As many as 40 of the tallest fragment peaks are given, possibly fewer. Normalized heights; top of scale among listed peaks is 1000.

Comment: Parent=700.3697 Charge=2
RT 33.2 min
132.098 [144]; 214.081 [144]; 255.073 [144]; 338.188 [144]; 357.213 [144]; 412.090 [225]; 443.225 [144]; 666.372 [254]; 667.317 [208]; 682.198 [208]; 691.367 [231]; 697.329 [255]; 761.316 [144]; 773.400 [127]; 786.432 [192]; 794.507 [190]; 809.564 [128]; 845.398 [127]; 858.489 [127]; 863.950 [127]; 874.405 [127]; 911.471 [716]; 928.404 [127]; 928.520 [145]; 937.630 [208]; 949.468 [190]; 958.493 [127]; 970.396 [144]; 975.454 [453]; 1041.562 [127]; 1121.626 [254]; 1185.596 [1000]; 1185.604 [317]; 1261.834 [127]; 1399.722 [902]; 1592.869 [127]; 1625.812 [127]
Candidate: LTPITIFM[Oxidation]EYR
Match probability: 0.99
Not ruled out: n/a
Mods: oxidation on M8
Calculated monoisotopic mass: 1398.7217 Da
Mass error: +2.2 ppm
Explained intensity: 38%
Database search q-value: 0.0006
Measured neutral mass: 1398.725 Da
Labelled peaks:
132.098 [144] = ?; 214.081 [144] = ?; 255.073 [144] = ?; 338.188 [144] = y2; 357.213 [144] = ?; 412.090 [225] = ?; 443.225 [144] = ?; 666.372 [254] = ?; 667.317 [208] = ?; 682.198 [208] = ?; 691.367 [231] = parent-18^2; 697.329 [255] = y5-64; 761.316 [144] = y5; 773.400 [127] = ?; 786.432 [192] = ?; 794.507 [190] = ?; 809.564 [128] = ?; 845.398 [127] = ?; 858.489 [127] = ?; 863.950 [127] = ?; 874.405 [127] = y6; 911.471 [716] = ?; 928.404 [127] = ?; 928.520 [145] = ?; 937.630 [208] = ?; 949.468 [190] = ?; 958.493 [127] = ?; 970.396 [144] = ?; 975.454 [453] = y7; 1041.562 [127] = ?; 1121.626 [254] = ?; 1185.596 [1000] = y9; 1185.604 [317] = ?; 1261.834 [127] = ?; 1399.722 [902] = parent; 1592.869 [127] = ?; 1625.812 [127] = ?

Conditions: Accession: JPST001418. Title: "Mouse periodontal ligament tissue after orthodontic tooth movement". The specimen is from Mus musculus. Sample details: strain: C57BL/6J; material: periodontal ligament, distal side (tension); treatment: orthodontic tooth movement (Ni-Ti coil spring, 25 gf); time: 14 days. Cleavage enzyme: trypsin. Note that the instrument was TripleTOF 5600.